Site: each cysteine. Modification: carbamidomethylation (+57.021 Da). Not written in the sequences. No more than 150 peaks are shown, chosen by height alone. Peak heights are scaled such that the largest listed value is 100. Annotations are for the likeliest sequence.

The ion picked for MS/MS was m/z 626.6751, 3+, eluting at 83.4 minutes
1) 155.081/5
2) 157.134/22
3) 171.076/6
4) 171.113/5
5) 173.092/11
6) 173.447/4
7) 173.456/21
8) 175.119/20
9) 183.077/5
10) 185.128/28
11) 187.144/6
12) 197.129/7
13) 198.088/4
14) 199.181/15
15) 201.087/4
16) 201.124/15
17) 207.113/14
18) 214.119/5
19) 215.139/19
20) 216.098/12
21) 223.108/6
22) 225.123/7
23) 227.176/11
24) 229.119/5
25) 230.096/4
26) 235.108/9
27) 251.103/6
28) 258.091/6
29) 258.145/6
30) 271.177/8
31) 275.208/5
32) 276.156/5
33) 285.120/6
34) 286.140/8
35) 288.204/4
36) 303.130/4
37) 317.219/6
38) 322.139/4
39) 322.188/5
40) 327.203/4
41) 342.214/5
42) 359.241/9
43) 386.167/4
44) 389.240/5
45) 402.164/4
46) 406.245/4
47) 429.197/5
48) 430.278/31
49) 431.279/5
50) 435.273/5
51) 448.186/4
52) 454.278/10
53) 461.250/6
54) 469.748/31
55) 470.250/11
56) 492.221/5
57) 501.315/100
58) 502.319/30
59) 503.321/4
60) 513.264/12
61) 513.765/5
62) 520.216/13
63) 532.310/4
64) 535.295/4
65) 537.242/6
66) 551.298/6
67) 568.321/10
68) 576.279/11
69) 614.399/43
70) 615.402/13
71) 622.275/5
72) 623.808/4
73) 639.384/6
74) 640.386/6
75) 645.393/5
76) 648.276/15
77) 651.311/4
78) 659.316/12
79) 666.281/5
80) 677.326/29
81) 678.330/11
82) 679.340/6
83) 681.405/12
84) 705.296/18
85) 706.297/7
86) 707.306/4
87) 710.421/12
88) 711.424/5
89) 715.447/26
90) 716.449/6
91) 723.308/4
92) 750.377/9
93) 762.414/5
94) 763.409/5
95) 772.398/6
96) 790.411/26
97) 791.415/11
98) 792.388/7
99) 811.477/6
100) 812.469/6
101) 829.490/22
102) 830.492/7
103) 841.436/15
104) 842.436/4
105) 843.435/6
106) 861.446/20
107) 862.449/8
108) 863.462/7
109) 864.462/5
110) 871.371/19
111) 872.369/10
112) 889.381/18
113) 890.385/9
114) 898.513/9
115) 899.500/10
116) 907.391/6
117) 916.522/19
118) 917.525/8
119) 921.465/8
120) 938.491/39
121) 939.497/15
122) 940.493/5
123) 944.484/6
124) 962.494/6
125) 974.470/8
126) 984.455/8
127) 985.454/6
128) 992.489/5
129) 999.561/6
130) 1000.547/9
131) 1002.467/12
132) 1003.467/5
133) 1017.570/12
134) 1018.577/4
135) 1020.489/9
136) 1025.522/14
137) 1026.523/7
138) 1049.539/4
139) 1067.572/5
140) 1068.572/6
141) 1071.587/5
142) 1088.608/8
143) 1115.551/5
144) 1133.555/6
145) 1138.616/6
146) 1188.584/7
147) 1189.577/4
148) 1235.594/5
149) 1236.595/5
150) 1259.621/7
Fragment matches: y1 +R = 175.119; y2 +I = 288.204; y3 +A = 359.241; y4 +A = 430.278; y5 +A = 501.315; y6 +I = 614.399; y7 +T = 715.447; y8 +N = 829.490; y9 +S = 916.522; y10 +T = 1017.570; y11 +A = 1088.608; b5 = 461.250; b6 +D = 576.279; b7 +T = 677.326; b8 +L = 790.411; b9 +A = 861.446; b10 +T = 962.494; y2-17 = 271.177; y3-17 = 342.214; y8-18 = 811.477; y8-17 = 812.469; y8-18^2 = 406.245; y9-18 = 898.513; y9-17 = 899.500; y10-18 = 999.561; y10-17 = 1000.547; y11-17 = 1071.587; b7-18 = 659.316; b8-18 = 772.398; b9-18 = 843.435; b10-18 = 944.484; b13-18^2 = 623.808; a8 = 762.414; internal AT-18 = 155.081; internal LA-28 = 157.134; internal AT = 173.092; internal LA = 185.128; internal TL-28 = 187.144; internal TL-18 = 197.129; internal NT-18 = 198.088; internal AAA = 214.119; internal TL = 215.139; internal NT = 216.098; internal TSN-18 = 285.120; internal TSN = 303.130; internal IAAA = 327.203; y4+i = 431.279; y5+i = 502.319; y5+2i = 503.321; y6+i = 615.402; b7+i = 678.330; b7+2i = 679.340; y7+i = 716.449; b8+i = 791.415; y8+i = 830.492; b9+i = 862.449; y9+i = 917.525; y10+i = 1018.577
Potential peptides:
1) KFGGADTLATSNTIAAAIR [firm, 99%]
Mods: none | Molecular formula: C81H136N24O27 | Calculated monoisotopic mass: 1877.0007 Da | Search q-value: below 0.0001 | Protein: Electron transfer flavoprotein domain protein (etfB, D5RDU8) | Species: Fusobacterium nucleatum | Precursor neutral mass: 1877.003 Da | Stretches of unproven order: K1-A5
Looks chimeric with: EAEAHQGPSIIIAYSPCINHGIK (4+), giving b2 = 201.087; y3 = 317.219; y4 = 454.278; y5 = 568.321; b6 = 666.281; y6 = 681.405; b7 = 723.308; y7 = 841.436; b9 = 907.391; y8 = 938.491; y9 = 1025.522; b11 = 1133.555; y10 = 1188.584; y11 = 1259.621

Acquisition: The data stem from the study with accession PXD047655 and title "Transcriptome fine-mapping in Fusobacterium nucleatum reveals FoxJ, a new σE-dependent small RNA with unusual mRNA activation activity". The sample is from Fusobacterium nucleatum subsp. nucleatum ATCC 23726. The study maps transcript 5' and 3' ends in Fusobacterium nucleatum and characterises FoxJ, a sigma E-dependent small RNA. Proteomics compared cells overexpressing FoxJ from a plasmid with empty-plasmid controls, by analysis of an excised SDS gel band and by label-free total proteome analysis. Protease: trypsin. Instrument and fragmentation method: Orbitrap Fusion, HCD.